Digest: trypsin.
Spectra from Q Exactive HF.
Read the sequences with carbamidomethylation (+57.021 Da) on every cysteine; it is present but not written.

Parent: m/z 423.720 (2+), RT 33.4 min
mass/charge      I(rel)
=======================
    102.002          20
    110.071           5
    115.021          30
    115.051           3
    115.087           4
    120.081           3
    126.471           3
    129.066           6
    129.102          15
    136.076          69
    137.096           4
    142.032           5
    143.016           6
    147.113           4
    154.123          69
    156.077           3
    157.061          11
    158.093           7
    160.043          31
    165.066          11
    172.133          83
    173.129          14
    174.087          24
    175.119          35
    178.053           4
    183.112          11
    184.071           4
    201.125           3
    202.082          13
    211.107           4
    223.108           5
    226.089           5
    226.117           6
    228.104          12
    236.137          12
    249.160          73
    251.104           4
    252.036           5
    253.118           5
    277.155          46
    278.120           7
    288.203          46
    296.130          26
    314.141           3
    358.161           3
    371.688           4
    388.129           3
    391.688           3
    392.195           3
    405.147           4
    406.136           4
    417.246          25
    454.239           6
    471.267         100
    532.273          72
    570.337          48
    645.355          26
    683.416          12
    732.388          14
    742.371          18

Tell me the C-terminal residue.
R = arginine.

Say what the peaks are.
mz,ion
175.119,y1 +R
288.203,y2 +L
417.246,y3 +E
532.273,y4 +D
645.355,y5 +L
732.388,y6 +S
202.082,b2 +NS
158.093,y1-NH3
184.071,b2-H2O
174.087,a2
358.161,internal-LDE

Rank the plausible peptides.
NSLDELR
Confidence in the match: secure, 99%

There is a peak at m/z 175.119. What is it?
Ion: y1. m/z: 175.119. Corresponds to the last residue (R), charge 1+.

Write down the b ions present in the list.
b2.